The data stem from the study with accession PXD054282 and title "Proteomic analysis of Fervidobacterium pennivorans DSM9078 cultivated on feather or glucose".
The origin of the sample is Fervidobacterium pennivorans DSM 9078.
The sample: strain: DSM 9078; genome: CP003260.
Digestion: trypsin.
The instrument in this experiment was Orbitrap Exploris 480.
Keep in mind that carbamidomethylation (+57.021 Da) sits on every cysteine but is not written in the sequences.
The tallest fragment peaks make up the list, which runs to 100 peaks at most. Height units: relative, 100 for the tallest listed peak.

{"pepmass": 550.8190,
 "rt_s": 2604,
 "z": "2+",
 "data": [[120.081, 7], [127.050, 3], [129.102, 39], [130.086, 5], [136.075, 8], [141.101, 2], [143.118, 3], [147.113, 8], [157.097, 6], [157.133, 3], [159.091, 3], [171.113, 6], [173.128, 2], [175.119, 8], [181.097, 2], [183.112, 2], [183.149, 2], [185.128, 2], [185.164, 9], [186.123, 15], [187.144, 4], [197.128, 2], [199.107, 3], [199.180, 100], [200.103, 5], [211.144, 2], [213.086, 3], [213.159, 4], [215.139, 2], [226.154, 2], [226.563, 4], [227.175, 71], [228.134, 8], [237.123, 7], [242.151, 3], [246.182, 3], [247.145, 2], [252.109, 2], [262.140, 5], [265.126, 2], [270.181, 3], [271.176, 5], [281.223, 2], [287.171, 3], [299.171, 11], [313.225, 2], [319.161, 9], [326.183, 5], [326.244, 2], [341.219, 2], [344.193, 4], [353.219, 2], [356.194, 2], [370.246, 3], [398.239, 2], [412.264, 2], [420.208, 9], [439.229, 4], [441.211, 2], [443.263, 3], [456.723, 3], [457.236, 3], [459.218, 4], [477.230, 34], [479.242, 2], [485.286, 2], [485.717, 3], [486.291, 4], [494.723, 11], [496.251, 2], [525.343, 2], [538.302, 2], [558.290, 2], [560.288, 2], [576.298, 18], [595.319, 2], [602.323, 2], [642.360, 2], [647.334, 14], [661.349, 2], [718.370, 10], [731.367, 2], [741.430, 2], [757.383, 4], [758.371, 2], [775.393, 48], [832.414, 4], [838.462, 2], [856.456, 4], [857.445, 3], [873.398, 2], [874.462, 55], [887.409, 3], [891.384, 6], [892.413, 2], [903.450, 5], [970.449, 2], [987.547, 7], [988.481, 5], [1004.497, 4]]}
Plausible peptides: {"LLVGAAVGTGKD": "confident, 99%"}
Modified residues: none
Calculated monoisotopic mass: 1099.6237 Da
Error: -0.3 ppm
Cleavages seen: 10 of 11
From protein: Inosine-5'-monophosphate dehydrogenase (guaB, H9UAF1)
Location: 236-247
Assigned peaks: int VG-CO (129.102), int AV-CO (143.118), int VG (157.097), int AV (171.113), int LV-CO (185.164), int GK (186.123), a2 (199.180), int GAA (200.103), int LV (213.159), b2 (227.175), int VGA (228.134), int AAV (242.151), y2 (262.140), int LVG (270.181), int TGK (287.171), int VGAA (299.171), y3 (319.161), b3 (326.244), int LVGA (341.219), int GTGK (344.193), y4 (420.208), y5-H2O (459.218), y5 (477.230), b6 (525.343), y6-H2O (558.290), y6 (576.298), y7 (647.334), y8 (718.370), y9-H2O (757.383), y9-NH3 (758.371), y9 (775.393), y10-H2O (856.456), y10 (874.462), y11 (987.547)